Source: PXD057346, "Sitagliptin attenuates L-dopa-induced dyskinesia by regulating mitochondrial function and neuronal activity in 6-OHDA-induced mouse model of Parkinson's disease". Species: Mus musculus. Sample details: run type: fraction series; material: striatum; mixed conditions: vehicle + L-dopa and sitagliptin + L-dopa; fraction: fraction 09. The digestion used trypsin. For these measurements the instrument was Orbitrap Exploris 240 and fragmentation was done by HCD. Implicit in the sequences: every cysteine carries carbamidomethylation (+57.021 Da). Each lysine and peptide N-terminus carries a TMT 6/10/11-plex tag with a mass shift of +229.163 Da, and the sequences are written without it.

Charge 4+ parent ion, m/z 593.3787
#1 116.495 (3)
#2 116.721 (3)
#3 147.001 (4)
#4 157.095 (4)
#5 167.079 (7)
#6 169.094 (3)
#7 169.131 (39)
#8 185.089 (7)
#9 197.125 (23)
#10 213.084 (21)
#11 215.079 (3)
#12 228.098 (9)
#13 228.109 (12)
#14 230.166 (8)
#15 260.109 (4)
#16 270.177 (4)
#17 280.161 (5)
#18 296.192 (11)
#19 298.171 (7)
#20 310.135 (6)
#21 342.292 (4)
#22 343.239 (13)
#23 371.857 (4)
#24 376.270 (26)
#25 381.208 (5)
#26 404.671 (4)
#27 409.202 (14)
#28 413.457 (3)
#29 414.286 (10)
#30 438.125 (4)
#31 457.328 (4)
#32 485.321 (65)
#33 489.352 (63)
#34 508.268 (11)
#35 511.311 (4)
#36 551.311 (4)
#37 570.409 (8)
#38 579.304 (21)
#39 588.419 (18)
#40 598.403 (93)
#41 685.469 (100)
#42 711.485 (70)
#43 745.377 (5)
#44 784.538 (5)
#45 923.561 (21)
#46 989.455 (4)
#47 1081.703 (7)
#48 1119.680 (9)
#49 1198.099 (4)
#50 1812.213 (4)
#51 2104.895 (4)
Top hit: LAAIIPDPVVAPSIVPVLK, probability 0.99
Formula: C108[13C]8H198N22[15N]2O27; Calculated monoisotopic mass: 2369.5067 Da; Precursor mass error: -8.9 ppm; Bond coverage: 12 of 18; Neutral mass: 2369.486 Da; Order taken from the database: L1-A2, P6-D7, P8-V9, V10-A11, P12-I14
Annotation:
#1 116.495 (3) unassigned
#2 116.721 (3) unassigned
#3 147.001 (4) unassigned
#4 157.095 (4) int(PS-CO)
#5 167.079 (7) int(PS-H2O)
#6 169.094 (3) int(AP)
#7 169.131 (39) int(PV-CO)
#8 185.089 (7) int(PS)
#9 197.125 (23) int(PV)
#10 213.084 (21) int(PD)
#11 215.079 (3) unassigned
#12 228.098 (9) unassigned
#13 228.109 (12) unassigned
#14 230.166 (8) intact tag
#15 260.109 (4) unassigned
#16 270.177 (4) int(VVA)
#17 280.161 (5) int(PSI-H2O)
#18 296.192 (11) int(PVV)
#19 298.171 (7) int(PSI)
#20 310.135 (6) int(PDP)
#21 342.292 (4) unassigned
#22 343.239 (13) y(4)^2
#23 371.857 (4) unassigned
#24 376.270 (26) y(1)
#25 381.208 (5) unassigned
#26 404.671 (4) unassigned
#27 409.202 (14) int(PDPV)
#28 413.457 (3) unassigned
#29 414.286 (10) b(2)
#30 438.125 (4) unassigned
#31 457.328 (4) a(3)
#32 485.321 (65) b(3)
#33 489.352 (63) y(2)
#34 508.268 (11) int(PDPVV)
#35 511.311 (4) unassigned
#36 551.311 (4) int(PVVAPS)
#37 570.409 (8) y(3)-H2O
#38 579.304 (21) int(PDPVVA)
#39 588.419 (18) y(3)
#40 598.403 (93) b(4)
#41 685.469 (100) y(4)
#42 711.485 (70) b(5)
#43 745.377 (5) unassigned
#44 784.538 (5) y(5)
#45 923.561 (21) b(7)
#46 989.455 (4) unassigned
#47 1081.703 (7) y(8)
#48 1119.680 (9) b(9)
#49 1198.099 (4) unassigned
#50 1812.213 (4) unassigned
#51 2104.895 (4) unassigned